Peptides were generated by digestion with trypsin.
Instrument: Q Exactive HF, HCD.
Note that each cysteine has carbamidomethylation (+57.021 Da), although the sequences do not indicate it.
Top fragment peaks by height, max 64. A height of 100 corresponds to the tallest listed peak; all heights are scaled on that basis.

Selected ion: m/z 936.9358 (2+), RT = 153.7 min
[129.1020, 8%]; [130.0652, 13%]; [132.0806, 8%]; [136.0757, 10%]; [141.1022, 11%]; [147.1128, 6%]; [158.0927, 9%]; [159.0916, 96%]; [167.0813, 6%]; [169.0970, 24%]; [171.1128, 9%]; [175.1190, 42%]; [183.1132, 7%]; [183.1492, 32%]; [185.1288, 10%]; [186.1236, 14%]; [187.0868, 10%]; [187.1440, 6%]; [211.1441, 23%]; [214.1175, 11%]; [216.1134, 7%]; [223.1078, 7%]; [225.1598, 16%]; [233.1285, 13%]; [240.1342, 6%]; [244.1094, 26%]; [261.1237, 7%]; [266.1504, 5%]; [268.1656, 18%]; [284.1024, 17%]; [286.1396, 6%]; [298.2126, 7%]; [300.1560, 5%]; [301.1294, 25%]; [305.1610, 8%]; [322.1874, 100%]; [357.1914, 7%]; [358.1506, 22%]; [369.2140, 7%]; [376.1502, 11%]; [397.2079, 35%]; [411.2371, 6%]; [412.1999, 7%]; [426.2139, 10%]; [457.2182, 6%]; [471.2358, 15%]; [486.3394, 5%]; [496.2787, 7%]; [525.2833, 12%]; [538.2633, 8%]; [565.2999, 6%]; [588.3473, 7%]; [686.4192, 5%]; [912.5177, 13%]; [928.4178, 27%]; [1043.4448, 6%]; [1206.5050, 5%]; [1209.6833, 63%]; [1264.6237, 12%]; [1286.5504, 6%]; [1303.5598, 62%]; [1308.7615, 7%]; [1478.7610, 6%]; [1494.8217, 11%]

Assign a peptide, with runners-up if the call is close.
LGWNVPYDFNETDFR
Match confidence: 0.99
Other possibilities: none

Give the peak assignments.
y2 322.19; immonium W 159.09; y10 1303.56; y1 175.12; y7 928.42; internal GW 244.11; internal WN 301.13; internal GWN 358.15; b4 471.24; internal NV-CO 186.12; internal PY-CO 233.13; internal NV 214.12; internal PYD 376.15; immonium Y 136.08; b2 171.11; y1-NH3 158.09; y2-NH3 305.16; y4 538.26; internal PY 261.12; b3 357.19; internal GW-CO 216.11; y8 1043.44; internal GWNV 457.22; y9 1206.51